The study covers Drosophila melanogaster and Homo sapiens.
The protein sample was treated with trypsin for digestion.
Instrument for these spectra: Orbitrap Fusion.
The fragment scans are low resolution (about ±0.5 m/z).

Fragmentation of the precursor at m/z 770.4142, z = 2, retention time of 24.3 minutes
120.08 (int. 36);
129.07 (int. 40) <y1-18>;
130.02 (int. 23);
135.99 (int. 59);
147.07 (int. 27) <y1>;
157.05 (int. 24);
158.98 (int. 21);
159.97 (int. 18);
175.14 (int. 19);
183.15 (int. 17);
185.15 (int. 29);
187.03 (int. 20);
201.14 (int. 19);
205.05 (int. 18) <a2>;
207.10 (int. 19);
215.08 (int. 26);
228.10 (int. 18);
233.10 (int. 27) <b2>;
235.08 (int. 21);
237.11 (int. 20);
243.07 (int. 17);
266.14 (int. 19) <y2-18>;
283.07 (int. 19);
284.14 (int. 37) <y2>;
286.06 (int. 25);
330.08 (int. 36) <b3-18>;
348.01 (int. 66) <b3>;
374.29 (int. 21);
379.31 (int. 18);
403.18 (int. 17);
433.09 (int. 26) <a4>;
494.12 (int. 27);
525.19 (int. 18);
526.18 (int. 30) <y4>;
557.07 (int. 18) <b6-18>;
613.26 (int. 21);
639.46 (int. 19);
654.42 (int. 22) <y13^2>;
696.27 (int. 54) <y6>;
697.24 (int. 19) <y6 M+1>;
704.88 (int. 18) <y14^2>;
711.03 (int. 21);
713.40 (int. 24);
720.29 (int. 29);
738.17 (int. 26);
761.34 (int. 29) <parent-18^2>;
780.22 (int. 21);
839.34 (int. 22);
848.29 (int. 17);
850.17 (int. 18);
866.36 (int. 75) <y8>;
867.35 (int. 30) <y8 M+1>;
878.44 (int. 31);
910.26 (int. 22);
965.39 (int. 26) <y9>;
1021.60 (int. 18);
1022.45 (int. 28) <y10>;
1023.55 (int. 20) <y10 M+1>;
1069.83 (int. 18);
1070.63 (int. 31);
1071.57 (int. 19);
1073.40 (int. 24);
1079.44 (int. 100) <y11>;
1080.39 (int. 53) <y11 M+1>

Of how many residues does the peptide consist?
15 residues long.

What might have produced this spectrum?
MTDLGGVGLGLELHK
Probability: 99%

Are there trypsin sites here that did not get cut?
Missed sites: 0.

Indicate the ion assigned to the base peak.
The signal at m/z 1079.44 corresponds to y11, namely the last 11 residues (GGVGLGLELHK), charge 1+.